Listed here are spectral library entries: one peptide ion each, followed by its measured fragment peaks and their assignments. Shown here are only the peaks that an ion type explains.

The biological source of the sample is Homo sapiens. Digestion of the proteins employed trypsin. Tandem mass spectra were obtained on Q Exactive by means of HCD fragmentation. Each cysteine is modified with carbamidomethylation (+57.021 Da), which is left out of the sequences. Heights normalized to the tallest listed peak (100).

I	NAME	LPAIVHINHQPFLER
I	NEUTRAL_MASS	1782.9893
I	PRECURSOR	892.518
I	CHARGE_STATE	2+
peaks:
1290.68=100 [y10] 1040.54=84 [y8]
661.37=64 [y5] 282.19=58 [b3]
1153.62=52 [y9] 883.99=46 [p-NH3++]
175.12=45 [y1] 645.85=43 [y10++]
835.98=38 [y14++] 695.39=37 [y11++]
926.50=32 [y7] 395.27=31 [b4]
367.27=29 [a4] 1371.75=19 [y11-H2O]
494.34=17 [b5] 169.10=16 [internal PA]
END
ID confidence: 0.99

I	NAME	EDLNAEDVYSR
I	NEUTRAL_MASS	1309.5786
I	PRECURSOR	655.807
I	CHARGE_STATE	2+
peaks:
102.06=100 [a1] 768.37=80 [y6]
839.40=71 [y7] 175.12=65 [y1]
639.32=64 [y5] 953.45=60 [y8]
245.08=55 [b2] 525.26=46 [y9-NH3++]
524.29=39 [y4] 425.22=36 [y3]
END
ID confidence: 0.99